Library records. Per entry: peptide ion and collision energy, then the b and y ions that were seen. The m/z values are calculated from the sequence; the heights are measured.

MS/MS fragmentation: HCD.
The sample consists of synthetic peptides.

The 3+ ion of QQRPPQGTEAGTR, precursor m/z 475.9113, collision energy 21
(257.124,16%) = b2
(304.169,34%) = b5(2+)
(317.661,17%) = y6(2+)
(333.188,38%) = y3
(346.172,8%) = y7(2+)
(368.198,9%) = b6(2+)
(404.225,77%) = y4
(507.254,22%) = y10(2+)
(511.754,9%) = b9(2+)
(533.268,67%) = y5
(585.305,77%) = y11(2+)
(607.331,10%) = b5
(634.315,20%) = y6
(649.334,27%) = y12(2+)
(691.337,100%) = y7
(819.396,15%) = y8

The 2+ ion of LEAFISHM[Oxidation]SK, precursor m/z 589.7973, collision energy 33
(147.113,32%) = y1
(234.145,7%) = y2
(243.134,100%) = b2
(314.171,53%) = b3
(359.681,6%) = y6(2+)
(381.180,19%) = y3
(461.239,13%) = b4
(468.734,33%) = y8(2+)
(518.239,20%) = y4
(533.255,11%) = y9(2+)
(605.271,61%) = y5
(718.355,55%) = y6
(865.424,30%) = y7
(936.461,52%) = y8
(1065.503,11%) = y9

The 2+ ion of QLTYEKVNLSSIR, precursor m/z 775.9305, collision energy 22
(175.119,29%) = y1
(242.150,35%) = b2
(343.198,14%) = b3
(375.235,10%) = y3
(462.267,12%) = y4
(604.835,8%) = y10(2+)
(635.304,27%) = b5
(655.359,100%) = y11(2+)
(689.394,58%) = y6
(711.901,25%) = y12(2+)
(788.462,74%) = y7
(862.467,11%) = b7
(916.557,54%) = y8
(1045.600,44%) = y9
(1208.663,31%) = y10
(1309.711,50%) = y11

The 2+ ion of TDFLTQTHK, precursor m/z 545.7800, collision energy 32
(147.113,27%) = y1
(217.082,70%) = b2
(284.172,21%) = y2
(307.666,3%) = y5(2+)
(364.150,49%) = b3
(364.208,5%) = y6(2+)
(385.219,19%) = y3
(437.743,41%) = y7(2+)
(495.256,23%) = y8(2+)
(513.278,15%) = y4
(614.326,100%) = y5
(706.341,3%) = b6
(727.410,50%) = y6
(874.478,41%) = y7
(989.505,7%) = y8

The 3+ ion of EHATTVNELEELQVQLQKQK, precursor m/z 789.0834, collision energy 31
(147.113,11%) = y1
(267.109,100%) = b2
(275.171,19%) = y2
(338.146,47%) = b3
(377.180,3%) = b7(2+)
(386.737,2%) = y6(2+)
(403.266,29%) = y3
(436.272,8%) = y7(2+)
(439.194,8%) = b4
(441.701,15%) = b8(2+)
(498.243,9%) = b9(2+)
(500.301,6%) = y8(2+)
(531.325,24%) = y4
(540.241,6%) = b5
(556.843,10%) = y9(2+)
(562.765,11%) = b10(2+)
(627.286,11%) = b11(2+)
(639.310,14%) = b6
(644.409,31%) = y5
(683.828,1%) = b12(2+)
(685.886,5%) = y11(2+)
(742.428,9%) = y12(2+)
(747.857,4%) = b13(2+)
(753.353,14%) = b7
(772.468,40%) = y6
(797.391,2%) = b14(2+)
(806.949,4%) = y13(2+)
(863.970,23%) = y14(2+)
(871.536,47%) = y7
(882.395,36%) = b8
(913.505,15%) = y15(2+)
(917.963,1%) = b16(2+)
(964.028,20%) = y16(2+)
(995.479,15%) = b9
(999.595,39%) = y8
(1014.552,38%) = y17(2+)
(1050.071,52%) = y18(2+)
(1112.679,22%) = y9
(1124.522,11%) = b10
(1241.721,20%) = y10
(1253.564,16%) = b11
(1366.649,6%) = b12
(1370.764,13%) = y11
(1483.848,5%) = y12

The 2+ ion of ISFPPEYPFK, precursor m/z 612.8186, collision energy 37
(147.113,16%) = y1
(201.123,21%) = b2
(294.181,12%) = y2
(390.700,19%) = y6(2+)
(391.234,72%) = y3
(439.226,54%) = y7(2+)
(554.297,41%) = y4
(556.277,2%) = y9(2+)
(683.340,8%) = y5
(780.393,78%) = y6
(877.445,100%) = y7
(1024.514,5%) = y8
(1111.546,6%) = y9

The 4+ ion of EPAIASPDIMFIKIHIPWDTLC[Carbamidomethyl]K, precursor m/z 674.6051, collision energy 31
(147.113,8%) = y1
(227.103,3%) = b2
(298.140,5%) = b3
(307.143,12%) = y2
(411.224,3%) = b4
(420.228,2%) = y3
(460.221,96%) = y7(2+)
(482.261,3%) = b5
(516.763,5%) = y8(2+)
(521.275,13%) = y4
(569.293,4%) = b6
(585.292,5%) = y9(2+)
(636.302,13%) = y5
(639.016,5%) = y15(3+)
(666.346,3%) = b7
(677.358,2%) = y16(3+)
(705.882,5%) = y11(2+)
(709.709,100%) = y17(3+)
(738.720,41%) = y18(3+)
(762.399,29%) = y19(3+)
(762.424,29%) = y12(2+)
(781.373,5%) = b8
(822.381,11%) = y6
(835.958,30%) = y13(2+)
(894.457,5%) = b9
(901.478,31%) = y14(2+)
(919.434,99%) = y7
(958.020,9%) = y15(2+)
(1015.534,10%) = y16(2+)
(1032.518,8%) = y8
(1064.060,20%) = y17(2+)
(1107.576,4%) = y18(2+)
(1143.095,8%) = y19(2+)
(1169.577,8%) = y9

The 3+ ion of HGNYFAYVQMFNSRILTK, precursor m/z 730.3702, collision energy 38
(147.113,17%) = y1
(195.088,31%) = b2
(248.160,17%) = y2
(309.131,15%) = b3
(310.135,8%) = b5(2+)
(345.653,5%) = b6(2+)
(361.245,5%) = y3
(472.194,36%) = b4
(474.329,3%) = y4
(489.790,2%) = y8(2+)
(555.310,1%) = y9(2+)
(619.262,28%) = b5
(630.430,2%) = y5
(690.299,100%) = b6
(717.462,11%) = y6
(750.406,1%) = y12(2+)
(831.505,24%) = y7
(853.363,60%) = b7
(858.391,6%) = b14(2+)
(914.933,3%) = b15(2+)
(952.431,16%) = b8
(978.573,43%) = y8
(1080.490,8%) = b9
(1109.614,42%) = y9
(1237.672,32%) = y10
(1336.741,10%) = y11
(1499.804,4%) = y12
(1570.841,3%) = y13

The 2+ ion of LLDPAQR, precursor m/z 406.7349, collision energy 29
(175.119,7%) = y1
(227.175,19%) = b2
(236.137,9%) = y4(2+)
(293.651,3%) = y5(2+)
(303.178,1%) = y2
(342.202,9%) = b3
(350.193,1%) = y6(2+)
(374.215,3%) = y3
(471.267,100%) = y4
(586.294,52%) = y5
(699.378,10%) = y6